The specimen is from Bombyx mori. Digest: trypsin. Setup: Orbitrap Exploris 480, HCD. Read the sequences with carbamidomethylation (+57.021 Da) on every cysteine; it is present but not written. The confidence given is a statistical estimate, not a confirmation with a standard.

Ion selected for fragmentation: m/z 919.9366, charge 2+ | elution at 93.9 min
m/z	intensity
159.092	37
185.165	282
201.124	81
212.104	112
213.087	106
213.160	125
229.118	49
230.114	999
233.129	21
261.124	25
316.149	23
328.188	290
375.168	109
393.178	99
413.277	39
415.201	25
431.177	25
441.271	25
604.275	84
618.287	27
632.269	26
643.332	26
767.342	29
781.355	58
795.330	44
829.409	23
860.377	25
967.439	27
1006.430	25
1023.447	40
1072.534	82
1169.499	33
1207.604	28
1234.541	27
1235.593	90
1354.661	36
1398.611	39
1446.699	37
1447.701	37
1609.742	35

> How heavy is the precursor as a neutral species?
(m/z − 1.00728) × 2 = 1837.859 Da.

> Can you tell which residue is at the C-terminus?
N (asparagine).

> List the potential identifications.
VIDISDWKDYPNYPN
Assignment confidence: near certain
Competing matches: n/a

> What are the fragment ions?
mz,ion
159.092,immonium W
185.165,a2
201.124,int IS
212.104,y2-18
213.087,y2-17
213.160,b2
229.118,int ID
230.114,y2
233.129,int YP-28
261.124,int YP
316.149,int DIS
328.188,b3
375.168,y3-18
393.178,y3
413.277,a4
431.177,int DISD
441.271,b4
604.275,y5
643.332,b6
767.342,y6
829.409,b7
1072.534,b9
1207.604,a10
1235.593,b10
1398.611,y11
1446.699,b12
1447.701,b12 isotope
1609.742,b13

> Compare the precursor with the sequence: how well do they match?
The m/z calculates to 919.9334, so the error is +3.5 ppm.

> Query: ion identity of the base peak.
The peak at m/z 230.114 is y2: the last 2 residues (PN), charge 1+.

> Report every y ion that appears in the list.
y2, y3, y5, y6 and y11.

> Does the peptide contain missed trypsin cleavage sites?
After K8; 1 in total.